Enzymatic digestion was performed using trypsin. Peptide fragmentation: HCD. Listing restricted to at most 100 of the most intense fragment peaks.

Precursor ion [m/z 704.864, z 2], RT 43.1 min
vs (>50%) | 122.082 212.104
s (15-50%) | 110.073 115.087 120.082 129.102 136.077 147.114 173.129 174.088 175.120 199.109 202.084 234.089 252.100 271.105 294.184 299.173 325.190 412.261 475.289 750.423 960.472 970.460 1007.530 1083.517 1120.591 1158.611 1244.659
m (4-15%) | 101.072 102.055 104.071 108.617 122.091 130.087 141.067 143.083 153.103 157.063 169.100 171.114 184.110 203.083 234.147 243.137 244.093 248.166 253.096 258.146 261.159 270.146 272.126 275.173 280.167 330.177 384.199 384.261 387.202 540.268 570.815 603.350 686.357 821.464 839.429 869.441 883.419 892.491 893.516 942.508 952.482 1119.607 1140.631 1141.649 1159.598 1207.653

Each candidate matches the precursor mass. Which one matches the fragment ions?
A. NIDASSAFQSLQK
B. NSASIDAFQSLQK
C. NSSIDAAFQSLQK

Pick C, NSSIDAAFQSLQK. For the b and y ions, the match counts are 6 for A, 8 for B and 11 for C.

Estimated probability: 99%
Peak labels: 147.114 = y1, 275.173 = y2, 475.289 = y4, 603.350 = y5, 750.423 = y6, 821.464 = y7, 892.491 = y8, 1007.530 = y9, 1120.591 = y10, 1207.653 = y11, 202.084 = b2, 129.102 = y1-H2O, 130.087 = y1-NH3, 258.146 = y2-NH3, 271.105 = b3-H2O, 174.088 = a2, 101.072 = immonium Q, 120.082 = immonium F